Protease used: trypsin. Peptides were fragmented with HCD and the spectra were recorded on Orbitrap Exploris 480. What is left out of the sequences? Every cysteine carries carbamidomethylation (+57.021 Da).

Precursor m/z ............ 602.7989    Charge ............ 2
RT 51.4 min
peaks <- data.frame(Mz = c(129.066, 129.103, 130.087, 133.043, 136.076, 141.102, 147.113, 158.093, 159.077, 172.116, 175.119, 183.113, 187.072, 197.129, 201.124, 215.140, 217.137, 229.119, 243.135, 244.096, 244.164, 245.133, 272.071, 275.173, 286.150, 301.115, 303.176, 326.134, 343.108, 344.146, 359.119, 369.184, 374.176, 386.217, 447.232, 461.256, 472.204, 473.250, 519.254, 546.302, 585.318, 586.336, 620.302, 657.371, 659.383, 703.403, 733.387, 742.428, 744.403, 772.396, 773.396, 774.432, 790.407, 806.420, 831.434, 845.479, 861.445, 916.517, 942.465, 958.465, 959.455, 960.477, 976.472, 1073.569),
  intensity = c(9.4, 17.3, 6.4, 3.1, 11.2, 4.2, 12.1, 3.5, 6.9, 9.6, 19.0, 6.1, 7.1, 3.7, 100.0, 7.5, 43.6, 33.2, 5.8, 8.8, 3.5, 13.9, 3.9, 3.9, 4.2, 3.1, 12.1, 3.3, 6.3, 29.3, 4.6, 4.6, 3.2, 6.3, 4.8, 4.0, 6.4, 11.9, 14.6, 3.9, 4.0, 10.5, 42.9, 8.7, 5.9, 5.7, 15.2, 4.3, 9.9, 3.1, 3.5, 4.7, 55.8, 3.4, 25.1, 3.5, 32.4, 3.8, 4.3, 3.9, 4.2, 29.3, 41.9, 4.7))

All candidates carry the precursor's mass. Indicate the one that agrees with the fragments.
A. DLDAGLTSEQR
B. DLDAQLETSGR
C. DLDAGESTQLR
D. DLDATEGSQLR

The peptide is DLDAGLTSEQR (A).

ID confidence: 90%
Fragment ions: y(1) +R (175.119), y(2) +Q (303.176), y(4) +SE (519.254), y(5) +T (620.302), y(6) +L (733.387), y(7) +G (790.407), y(8) +A (861.445), y(9) +D (976.472), b(2) +DL (229.119), b(3) +D (344.146), b(5) +AG (472.204), y(1)-NH3 (158.093), y(2)-NH3 (286.150), y(7)-H2O (772.396), y(9)-H2O (958.465), y(9)-NH3 (959.455), b(3)-H2O (326.134), a(2) (201.124), internal AG (129.066), internal DA-CO (159.077), internal DA (187.072), internal LT-H2O (197.129), internal LT (215.140)